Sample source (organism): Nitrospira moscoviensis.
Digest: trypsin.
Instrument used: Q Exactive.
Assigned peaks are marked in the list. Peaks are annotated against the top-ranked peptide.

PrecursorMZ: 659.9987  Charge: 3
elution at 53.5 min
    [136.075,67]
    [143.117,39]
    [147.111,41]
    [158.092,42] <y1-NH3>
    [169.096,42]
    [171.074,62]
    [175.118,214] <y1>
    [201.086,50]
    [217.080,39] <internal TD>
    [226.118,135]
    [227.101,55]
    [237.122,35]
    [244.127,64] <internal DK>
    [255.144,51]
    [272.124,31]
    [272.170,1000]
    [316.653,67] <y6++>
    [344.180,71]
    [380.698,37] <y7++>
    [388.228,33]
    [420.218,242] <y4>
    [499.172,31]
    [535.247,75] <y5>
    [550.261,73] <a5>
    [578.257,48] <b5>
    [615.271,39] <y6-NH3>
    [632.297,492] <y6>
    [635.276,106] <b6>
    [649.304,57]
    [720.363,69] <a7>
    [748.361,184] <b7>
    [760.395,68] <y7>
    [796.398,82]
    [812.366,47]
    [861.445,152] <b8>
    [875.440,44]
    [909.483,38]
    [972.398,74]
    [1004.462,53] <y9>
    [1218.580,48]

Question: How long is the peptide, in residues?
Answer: A total of 18 residues.

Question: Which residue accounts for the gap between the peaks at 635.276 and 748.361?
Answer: The interval measures 113.085 and matches leucine or isoleucine (L/I), residue mass 113.084.

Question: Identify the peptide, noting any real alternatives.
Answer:
#1 [-17.0265]-QLTDHGIIIEDKPDGTSR [0.99]

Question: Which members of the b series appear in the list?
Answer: b5, b6, b7 and b8.

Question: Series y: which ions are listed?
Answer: y1, y4, y5, y6, y7 and y9.

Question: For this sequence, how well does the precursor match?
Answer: The theoretical m/z is 660.0007, which gives an error of -3.1 ppm.